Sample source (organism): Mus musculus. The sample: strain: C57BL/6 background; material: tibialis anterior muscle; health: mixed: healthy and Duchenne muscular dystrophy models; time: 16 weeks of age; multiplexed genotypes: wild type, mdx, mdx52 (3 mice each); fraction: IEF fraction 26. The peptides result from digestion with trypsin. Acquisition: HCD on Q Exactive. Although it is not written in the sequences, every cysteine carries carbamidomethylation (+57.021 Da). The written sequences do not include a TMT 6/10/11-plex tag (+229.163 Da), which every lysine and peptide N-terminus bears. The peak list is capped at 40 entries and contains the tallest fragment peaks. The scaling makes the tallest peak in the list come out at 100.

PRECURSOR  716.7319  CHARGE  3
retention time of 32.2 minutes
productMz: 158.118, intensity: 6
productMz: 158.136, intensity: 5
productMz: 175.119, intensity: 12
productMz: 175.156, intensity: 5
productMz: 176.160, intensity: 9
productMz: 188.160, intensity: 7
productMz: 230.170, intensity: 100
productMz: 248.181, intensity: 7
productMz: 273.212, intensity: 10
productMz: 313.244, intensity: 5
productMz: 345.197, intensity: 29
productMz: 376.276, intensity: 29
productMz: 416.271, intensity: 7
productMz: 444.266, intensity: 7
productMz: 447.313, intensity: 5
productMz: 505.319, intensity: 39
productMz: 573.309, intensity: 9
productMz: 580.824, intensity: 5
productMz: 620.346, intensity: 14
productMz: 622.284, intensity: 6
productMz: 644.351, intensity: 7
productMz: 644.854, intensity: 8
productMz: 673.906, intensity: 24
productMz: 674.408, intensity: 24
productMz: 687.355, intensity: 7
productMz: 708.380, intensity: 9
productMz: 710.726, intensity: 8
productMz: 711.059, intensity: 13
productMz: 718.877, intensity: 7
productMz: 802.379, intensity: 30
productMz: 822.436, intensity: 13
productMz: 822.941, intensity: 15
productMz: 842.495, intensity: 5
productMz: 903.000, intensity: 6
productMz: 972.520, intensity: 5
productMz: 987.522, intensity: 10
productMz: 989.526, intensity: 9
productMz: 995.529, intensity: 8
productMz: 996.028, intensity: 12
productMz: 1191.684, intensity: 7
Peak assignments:
230.17	intact tag
345.20	b1
376.28	y1
416.27	a2
444.27	b2
505.32	y2
573.31	b3
620.35	y3
644.35	b7^2
644.85	b7^2 isotope
673.91	y7^2
674.41	y7^2 isotope
687.36	b4
708.38	b8^2
710.73	precursor-H2O^3
711.06	precursor-NH3^3
802.38	b5
822.44	b10^2
822.94	b10^2 isotope
972.52	y6-NH3
What it could be:
1. DVENDKQQLDEK | 99%
Modifications: only the fixed ones; Chemical formula: C83[13C]12H157N20[15N]3O32; Calculated monoisotopic mass: 2147.1679 Da; Error: +2.8 ppm; Intensity explained: 73%; Bond coverage: 10 of 11; Protein: Myosin-1 (Myh1, Q5SX40); Location: 1075-1086; Organism: Mus musculus; Termini: one end was not made by the enzyme